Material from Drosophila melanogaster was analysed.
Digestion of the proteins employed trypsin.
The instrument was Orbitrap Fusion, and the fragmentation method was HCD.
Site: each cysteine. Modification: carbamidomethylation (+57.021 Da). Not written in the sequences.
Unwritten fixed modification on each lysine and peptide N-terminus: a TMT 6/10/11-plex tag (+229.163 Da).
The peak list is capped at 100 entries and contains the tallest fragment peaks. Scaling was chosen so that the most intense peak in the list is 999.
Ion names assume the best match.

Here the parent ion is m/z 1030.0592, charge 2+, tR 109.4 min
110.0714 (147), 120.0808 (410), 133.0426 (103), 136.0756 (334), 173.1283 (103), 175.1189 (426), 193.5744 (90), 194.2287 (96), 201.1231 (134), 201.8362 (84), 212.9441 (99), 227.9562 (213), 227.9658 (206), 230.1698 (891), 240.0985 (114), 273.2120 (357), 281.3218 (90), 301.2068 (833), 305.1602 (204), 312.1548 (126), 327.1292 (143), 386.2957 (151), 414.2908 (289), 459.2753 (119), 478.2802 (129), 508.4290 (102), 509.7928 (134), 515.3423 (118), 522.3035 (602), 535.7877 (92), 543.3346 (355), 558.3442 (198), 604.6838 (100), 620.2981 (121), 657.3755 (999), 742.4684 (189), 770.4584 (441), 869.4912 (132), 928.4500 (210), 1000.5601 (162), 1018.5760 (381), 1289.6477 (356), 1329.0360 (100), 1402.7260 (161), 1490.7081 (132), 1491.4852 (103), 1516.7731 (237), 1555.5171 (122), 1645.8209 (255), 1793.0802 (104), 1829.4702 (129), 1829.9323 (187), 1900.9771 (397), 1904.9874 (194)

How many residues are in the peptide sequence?
It has 15 residues.

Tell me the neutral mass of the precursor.
It comes to 2058.104 Da, via (m/z − 1.00728) × 2.

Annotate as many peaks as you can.
175.12 (y1 +R), 522.30 (y4 +TVF), 928.45 (y7 +YQD), 1289.65 (y10 +FTI), 1402.73 (y11 +I), 1516.77 (y12 +N), 1645.82 (y13 +E), 301.21 (b1 +A), 414.29 (b2 +L), 543.33 (b3 +E), 657.38 (b4 +N), 770.46 (b5 +I), 1018.58 (b7 +FT), 305.16 (y2-NH3), 620.30 (y5-NH3), 1000.56 (b7-H2O), 273.21 (a1), 386.30 (a2), 515.34 (a3), 742.47 (a5), 173.13 (int. TV-CO), 201.12 (int. TV), 120.08 (immonium F), 136.08 (immonium Y), 230.17 (whole tag)

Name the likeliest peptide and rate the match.
ALENIFTIYQDTVFR
Est. probability: 0.99
Alternative assignments: none found

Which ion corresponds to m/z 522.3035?
mz=522.3035; ion=y4; description=the last 4 residues (TVFR), charge 1+

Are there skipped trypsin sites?
Missed cleavages: none.